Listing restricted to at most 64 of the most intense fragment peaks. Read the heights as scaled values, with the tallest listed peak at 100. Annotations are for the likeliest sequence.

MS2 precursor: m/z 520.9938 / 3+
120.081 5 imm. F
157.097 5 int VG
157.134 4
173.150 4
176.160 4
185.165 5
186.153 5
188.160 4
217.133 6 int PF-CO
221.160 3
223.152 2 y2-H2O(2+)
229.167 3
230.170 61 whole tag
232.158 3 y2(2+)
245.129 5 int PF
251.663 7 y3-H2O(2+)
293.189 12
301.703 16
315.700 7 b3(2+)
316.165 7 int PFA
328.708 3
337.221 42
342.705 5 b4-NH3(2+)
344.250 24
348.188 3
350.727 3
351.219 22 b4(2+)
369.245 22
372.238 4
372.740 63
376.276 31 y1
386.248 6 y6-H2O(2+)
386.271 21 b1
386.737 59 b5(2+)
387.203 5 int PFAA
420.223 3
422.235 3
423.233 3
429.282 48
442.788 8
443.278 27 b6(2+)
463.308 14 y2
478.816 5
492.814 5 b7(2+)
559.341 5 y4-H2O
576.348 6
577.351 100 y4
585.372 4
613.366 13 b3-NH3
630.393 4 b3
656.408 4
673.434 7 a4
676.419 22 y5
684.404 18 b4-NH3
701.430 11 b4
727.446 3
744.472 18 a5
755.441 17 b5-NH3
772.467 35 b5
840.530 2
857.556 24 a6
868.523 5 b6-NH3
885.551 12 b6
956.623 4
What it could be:
1. (+229.16)-RPFAAIVGGSK(+229.16) - secure
PTMs: a TMT 6/10/11-plex tag on the N-terminus and a TMT 6/10/11-plex tag on K11; Calculated monoisotopic mass: 1559.9553 Da; Intensity explained: 65%; Source protein: Phosphoglycerate kinase (PGK_1, R1FZ52); Residues: 227-237; Organism: Emiliania huxleyi; Observed mass: 1559.960 Da

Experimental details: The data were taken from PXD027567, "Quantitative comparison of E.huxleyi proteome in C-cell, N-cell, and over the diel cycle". The sample was obtained from Emiliania huxleyi. Proteolysis: trypsin. Instrument: Q Exactive HF, HCD.